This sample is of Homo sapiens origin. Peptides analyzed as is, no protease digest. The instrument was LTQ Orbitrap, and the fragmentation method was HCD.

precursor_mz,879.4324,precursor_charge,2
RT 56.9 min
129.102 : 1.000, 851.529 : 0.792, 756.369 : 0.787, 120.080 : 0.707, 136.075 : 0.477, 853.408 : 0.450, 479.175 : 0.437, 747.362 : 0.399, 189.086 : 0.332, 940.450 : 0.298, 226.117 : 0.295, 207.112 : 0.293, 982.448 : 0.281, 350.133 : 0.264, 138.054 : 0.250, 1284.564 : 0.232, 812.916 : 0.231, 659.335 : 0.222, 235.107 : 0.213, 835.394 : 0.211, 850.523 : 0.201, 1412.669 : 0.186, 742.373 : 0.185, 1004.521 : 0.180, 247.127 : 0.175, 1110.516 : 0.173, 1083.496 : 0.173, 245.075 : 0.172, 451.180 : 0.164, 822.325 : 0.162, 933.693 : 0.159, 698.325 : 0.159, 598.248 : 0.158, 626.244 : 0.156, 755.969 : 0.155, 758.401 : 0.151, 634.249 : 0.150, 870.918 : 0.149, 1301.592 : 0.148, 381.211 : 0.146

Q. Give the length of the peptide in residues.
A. Its length is 15 residues.

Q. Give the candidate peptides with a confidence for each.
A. FSDEFKVETSNKVLD
Chance of being right: 99%

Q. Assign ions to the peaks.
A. 247.13 [y2 +LD], 1004.52 [y9], 235.11 [b2 +FS], 350.13 [b3 +D], 479.18 [b4 +E], 626.24 [b5 +F], 853.41 [b7 +KV], 982.45 [b8 +E], 1083.50 [b9 +T], 1284.56 [b11 +SN], 1412.67 [b12 +K], 756.37 [b13 2+ +V], 812.92 [b14 2+ +L], 758.40 [y7-H2O], 835.39 [b7-H2O], 698.33 [b12-NH3 2+], 747.36 [b13-H2O 2+], 207.11 [a2], 451.18 [a4], 598.25 [a5], 870.92 [parent-NH3 2+], 189.09 [int. TS], 245.08 [int. DE], 120.08 [immonium F]

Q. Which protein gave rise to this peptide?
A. Disintegrin and metalloproteinase domain-containing protein 10 (ADAM10, O14672), residues 82 to 96.

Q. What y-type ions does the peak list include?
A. y2 and y9.